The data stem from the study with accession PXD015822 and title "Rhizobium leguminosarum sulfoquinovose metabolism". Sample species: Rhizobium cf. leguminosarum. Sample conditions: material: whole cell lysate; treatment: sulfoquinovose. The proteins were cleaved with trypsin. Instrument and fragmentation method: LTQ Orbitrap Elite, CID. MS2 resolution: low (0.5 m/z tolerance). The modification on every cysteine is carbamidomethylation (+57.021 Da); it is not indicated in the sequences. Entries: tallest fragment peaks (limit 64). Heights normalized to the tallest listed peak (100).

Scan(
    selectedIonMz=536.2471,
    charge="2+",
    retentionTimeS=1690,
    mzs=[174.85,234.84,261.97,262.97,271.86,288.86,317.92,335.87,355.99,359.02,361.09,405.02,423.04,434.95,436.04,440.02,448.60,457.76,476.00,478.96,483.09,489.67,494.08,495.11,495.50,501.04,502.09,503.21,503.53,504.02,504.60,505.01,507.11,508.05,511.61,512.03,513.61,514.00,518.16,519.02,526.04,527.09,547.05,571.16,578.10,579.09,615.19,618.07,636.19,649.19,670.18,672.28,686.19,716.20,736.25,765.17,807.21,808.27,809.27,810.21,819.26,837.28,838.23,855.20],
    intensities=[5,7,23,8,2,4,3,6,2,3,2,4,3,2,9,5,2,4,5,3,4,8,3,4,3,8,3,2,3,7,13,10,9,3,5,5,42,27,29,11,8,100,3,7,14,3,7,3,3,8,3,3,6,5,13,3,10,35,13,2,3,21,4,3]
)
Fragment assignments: 234.84 is b2, 317.92 is b3-H2O, 405.02 is b4-H2O, 423.04 is b4, 436.04 is y3, 476.00 is b5-H2O, 494.08 is b5, 507.11 is y4, 508.05 is y4 13C, 527.09 is prec-H2O++, 547.05 is b6-H2O, 578.10 is y5, 579.09 is y5 13C, 618.07 is b7-H2O, 636.19 is b7, 649.19 is y6, 736.25 is y7, 765.17 is b8-H2O, 819.26 is y8-H2O, 837.28 is y8, 838.23 is y8 13C
Plausible peptides:
1. SM(+15.99)TSAAAFNR	0.99
PTMs: oxidation on M2
Chemical formula: C43H70N14O16S
Calculated monoisotopic mass: 1070.4815 Da
Precursor error: -1.7 ppm
Bond coverage: 6 of 9
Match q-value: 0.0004
Neutral mass: 1070.480 Da